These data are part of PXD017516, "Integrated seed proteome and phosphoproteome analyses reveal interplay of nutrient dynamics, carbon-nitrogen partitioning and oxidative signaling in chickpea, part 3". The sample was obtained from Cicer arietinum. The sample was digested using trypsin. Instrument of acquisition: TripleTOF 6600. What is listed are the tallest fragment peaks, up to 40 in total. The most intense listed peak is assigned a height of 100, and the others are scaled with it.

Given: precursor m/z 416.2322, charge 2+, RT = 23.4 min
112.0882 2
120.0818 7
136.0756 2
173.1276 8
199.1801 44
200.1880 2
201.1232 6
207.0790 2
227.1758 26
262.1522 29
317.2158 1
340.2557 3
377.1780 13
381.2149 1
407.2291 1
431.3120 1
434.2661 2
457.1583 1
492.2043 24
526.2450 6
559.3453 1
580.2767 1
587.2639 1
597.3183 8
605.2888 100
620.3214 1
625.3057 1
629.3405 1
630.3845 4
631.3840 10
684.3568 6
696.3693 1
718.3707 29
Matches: {"LLLDDSR": "strong, 95%"}
Mods: none
Molecular formula: C35H62N10O13
Precursor mass error: +0.1 ppm
Explained intensity: 78%
Cleavages seen: 5 of 6
Peak annotations: 605.2888 [y5+], 199.1801 [a2+], 262.1522 [y2+], 718.3707 [y6+], 227.1758 [b2+], 492.2043 [y4+], 377.1780 [y3+], 340.2557 [b3+], 112.0882 [immonium R-NH3], 407.2291 [parent-H2O++]